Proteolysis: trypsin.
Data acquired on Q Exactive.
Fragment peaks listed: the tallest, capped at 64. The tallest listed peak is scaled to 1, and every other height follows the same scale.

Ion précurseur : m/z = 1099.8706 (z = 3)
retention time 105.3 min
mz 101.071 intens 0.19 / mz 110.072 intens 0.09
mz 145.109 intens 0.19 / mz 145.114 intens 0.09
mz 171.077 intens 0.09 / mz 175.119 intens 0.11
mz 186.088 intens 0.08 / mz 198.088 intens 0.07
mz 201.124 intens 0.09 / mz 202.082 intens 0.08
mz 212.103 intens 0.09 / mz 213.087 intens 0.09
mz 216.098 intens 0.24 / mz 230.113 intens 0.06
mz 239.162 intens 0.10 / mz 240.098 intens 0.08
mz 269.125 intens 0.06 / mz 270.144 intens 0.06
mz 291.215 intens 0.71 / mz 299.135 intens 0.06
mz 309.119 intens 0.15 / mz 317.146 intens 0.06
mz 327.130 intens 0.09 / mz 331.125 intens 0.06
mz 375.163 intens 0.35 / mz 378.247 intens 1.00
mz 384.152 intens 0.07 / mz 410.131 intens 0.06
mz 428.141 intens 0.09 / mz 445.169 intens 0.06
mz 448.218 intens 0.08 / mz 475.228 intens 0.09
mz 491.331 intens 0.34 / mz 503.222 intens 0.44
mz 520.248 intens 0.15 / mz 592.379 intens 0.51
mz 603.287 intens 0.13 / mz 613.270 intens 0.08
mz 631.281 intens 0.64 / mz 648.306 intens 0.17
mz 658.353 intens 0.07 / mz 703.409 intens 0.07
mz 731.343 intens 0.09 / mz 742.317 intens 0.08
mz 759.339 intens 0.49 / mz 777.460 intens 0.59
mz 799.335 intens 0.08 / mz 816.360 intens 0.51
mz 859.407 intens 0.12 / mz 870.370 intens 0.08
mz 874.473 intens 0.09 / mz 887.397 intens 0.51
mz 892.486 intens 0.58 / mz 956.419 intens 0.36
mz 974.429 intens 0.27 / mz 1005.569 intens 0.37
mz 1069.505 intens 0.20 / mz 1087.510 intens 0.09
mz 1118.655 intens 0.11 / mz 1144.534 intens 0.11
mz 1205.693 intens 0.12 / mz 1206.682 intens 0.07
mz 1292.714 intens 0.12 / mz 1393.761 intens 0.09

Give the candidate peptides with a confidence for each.
1. [iTRAQ4plex]-DDQQQGASLGTSQDNSQTSSLIDGQTLSK[iTRAQ4plex] (prob. 99%)

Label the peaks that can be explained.
immonium Q (101.071), cleaved tag (145.109), internal QG (186.088), internal SQ-H2O (198.088), internal SL (201.124), internal NS (202.082), internal QT-H2O (212.103), internal SQ (216.098), internal QT (230.113), y1 (291.215), internal TSQ-H2O (299.135), internal TSQ (317.146), internal SQD (331.125), b2 (375.163), y2 (378.247), internal SQDN (445.169), a3 (475.228), y3 (491.331), b3 (503.222), y4 (592.379), a4 (603.287), b4-H2O (613.270), b4 (631.281), y5-NH3 (703.409), a5 (731.343), b5-NH3 (742.317), b5 (759.339), y6 (777.460), b6-NH3 (799.335), b6 (816.360), a7 (859.407), b7-NH3 (870.370), y7-H2O (874.473), b7 (887.397), y7 (892.486), b8-H2O (956.419), b8 (974.429), y8 (1005.569), b9-H2O (1069.505), b9 (1087.510), y9 (1118.655), b10 (1144.534), y10 (1205.693), y11 (1292.714), y12 (1393.761)

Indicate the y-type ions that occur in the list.
y1, y2, y3, y4, y6, y7, y8, y9, y10, y11 and y12.

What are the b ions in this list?
b2, b3, b4, b5, b6, b7, b8, b9 and b10.

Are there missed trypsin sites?
No missed sites.